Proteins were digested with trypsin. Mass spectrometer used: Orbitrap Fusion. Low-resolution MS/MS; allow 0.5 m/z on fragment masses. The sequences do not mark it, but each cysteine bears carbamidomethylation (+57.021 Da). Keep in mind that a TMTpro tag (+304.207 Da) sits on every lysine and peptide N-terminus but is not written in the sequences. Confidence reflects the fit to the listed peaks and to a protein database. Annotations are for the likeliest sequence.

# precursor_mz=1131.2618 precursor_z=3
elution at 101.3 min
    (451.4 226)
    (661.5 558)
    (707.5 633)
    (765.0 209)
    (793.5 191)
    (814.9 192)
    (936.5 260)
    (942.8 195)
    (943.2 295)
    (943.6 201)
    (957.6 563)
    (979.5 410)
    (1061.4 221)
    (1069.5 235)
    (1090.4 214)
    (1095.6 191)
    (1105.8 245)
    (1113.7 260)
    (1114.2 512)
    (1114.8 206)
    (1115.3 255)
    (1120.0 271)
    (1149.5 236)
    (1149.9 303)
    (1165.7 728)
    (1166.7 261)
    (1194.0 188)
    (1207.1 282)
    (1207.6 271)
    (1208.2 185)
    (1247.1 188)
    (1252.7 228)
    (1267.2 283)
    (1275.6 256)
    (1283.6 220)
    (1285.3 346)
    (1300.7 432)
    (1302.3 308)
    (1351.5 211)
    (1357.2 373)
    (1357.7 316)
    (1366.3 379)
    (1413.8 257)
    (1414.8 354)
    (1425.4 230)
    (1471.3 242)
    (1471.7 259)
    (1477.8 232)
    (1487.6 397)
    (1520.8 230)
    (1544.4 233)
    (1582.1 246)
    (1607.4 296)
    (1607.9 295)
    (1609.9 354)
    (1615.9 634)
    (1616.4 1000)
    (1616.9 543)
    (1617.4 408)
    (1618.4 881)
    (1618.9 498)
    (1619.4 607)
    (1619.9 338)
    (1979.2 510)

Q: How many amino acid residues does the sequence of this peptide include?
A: Number of residues: 24.

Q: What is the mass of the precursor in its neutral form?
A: The expression (m/z − 1.00728) × 3 evaluates to 3390.764 Da.

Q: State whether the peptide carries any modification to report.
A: No, none.

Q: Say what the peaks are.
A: 451.4 (y1), 661.5 (y3), 707.5 (y9++), 765.0 (y10++), 793.5 (b4), 814.9 (y11++), 936.5 (y13++), 957.6 (y6), 979.5 (b6), 1095.6 (y7-H2O), 1113.7 (y7), 1114.2 (y16++), 1165.7 (b8), 1166.7 (b8 isotope), 1207.1 (y18++), 1302.3 (b20++), 1357.2 (y21++), 1366.3 (b21++), 1413.8 (y9), 1414.8 (b22++), 1471.7 (b23++), 1487.6 (y23++), 1520.8 (b11), 1979.2 (b15)

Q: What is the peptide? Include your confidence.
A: LNFNGEGEPEELMVDNWRPAQPLK
Conf.: 99%

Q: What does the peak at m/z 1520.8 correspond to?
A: The peak at m/z 1520.8 is the ion b11, which here means the first 11 residues (LNFNGEGEPEE), charge 1+.